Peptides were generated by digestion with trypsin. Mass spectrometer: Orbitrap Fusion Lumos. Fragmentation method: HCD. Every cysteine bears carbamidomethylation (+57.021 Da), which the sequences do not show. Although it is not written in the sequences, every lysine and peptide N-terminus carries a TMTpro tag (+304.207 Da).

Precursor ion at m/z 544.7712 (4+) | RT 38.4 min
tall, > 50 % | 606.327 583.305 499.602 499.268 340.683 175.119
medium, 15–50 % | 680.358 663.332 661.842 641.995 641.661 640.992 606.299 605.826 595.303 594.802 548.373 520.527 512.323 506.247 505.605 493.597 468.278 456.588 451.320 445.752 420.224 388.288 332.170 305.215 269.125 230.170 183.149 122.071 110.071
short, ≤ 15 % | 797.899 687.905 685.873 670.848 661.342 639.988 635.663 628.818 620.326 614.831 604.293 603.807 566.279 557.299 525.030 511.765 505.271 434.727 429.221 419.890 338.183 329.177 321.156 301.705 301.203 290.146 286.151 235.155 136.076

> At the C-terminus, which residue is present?
The residue is arginine (R).

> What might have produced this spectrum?
YDERPGPS(+79.97)PLPHRDR 99%

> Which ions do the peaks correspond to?
583.31  b2
175.12  y1
340.68  y5(2+)
595.30  b8-H3PO4(2+)+i
663.33  y5-NH3
445.75  y7(2+)
594.80  b8-H3PO4(2+)
605.83  y11-H3PO4(2+)
305.22  intact tag
332.17  y5-NH3(2+)
506.25  int PHRD
110.07  imm(H)
680.36  y5
468.28  b1
566.28  y4-NH3
511.77  b6(2+)
434.73  b4(2+)
136.08  imm(Y)
290.15  y2
557.30  y10-H3PO4(2+)
429.22  y3-NH3

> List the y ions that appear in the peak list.
y1, y2, y5 and y7.

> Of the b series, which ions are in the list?
b1, b2, b4 and b6.

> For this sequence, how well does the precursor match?
The mass error is +0.5 ppm, as the calculated m/z is 544.7710.